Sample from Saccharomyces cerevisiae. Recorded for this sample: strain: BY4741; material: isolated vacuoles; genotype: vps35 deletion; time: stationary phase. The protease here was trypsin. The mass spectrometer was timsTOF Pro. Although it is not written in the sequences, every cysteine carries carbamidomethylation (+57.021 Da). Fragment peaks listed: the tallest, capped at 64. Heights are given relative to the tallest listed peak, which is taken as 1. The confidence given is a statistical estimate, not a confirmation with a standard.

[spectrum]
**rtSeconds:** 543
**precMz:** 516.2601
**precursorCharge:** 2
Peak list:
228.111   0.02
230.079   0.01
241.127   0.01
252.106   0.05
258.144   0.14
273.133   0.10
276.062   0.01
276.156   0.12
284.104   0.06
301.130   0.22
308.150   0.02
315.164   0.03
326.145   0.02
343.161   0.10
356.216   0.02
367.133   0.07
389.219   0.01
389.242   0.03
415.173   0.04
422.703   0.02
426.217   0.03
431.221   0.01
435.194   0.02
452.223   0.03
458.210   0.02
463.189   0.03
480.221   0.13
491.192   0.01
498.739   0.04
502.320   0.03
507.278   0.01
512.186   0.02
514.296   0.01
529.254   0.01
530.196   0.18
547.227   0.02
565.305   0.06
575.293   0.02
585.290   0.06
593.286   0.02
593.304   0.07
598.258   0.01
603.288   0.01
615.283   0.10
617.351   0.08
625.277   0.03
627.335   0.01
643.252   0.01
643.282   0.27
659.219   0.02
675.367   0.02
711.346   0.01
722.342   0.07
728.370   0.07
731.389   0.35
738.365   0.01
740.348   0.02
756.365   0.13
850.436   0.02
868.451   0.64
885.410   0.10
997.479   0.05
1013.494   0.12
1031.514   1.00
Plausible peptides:
#1 YHNDLIEK	almost certain
PTMs: none
Theoretical neutral mass: 1030.5084 Da
Mass error: -2.6 ppm
Intensity explained: 77%
Bonds covered: 7 of 7
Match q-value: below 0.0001
Species: Saccharomyces cerevisiae
Annotated peaks: 276.16 y2; 389.24 y3; 502.32 y4; 617.35 y5; 731.39 y6; 868.45 y7; 301.13 b2; 415.17 b3; 530.20 b4; 643.28 b5; 756.37 b6; 885.41 b7; 258.14 y2-H2O; 850.44 y7-H2O; 426.22 y7-NH3^2; 512.19 b4-H2O; 625.28 b5-H2O; 738.37 b6-H2O; 273.13 a2; 728.37 a6; 1031.51 precursor; 230.08 internal ND; 343.16 internal NDL; 356.22 internal LIE; 367.13 internal HND; 480.22 internal HNDL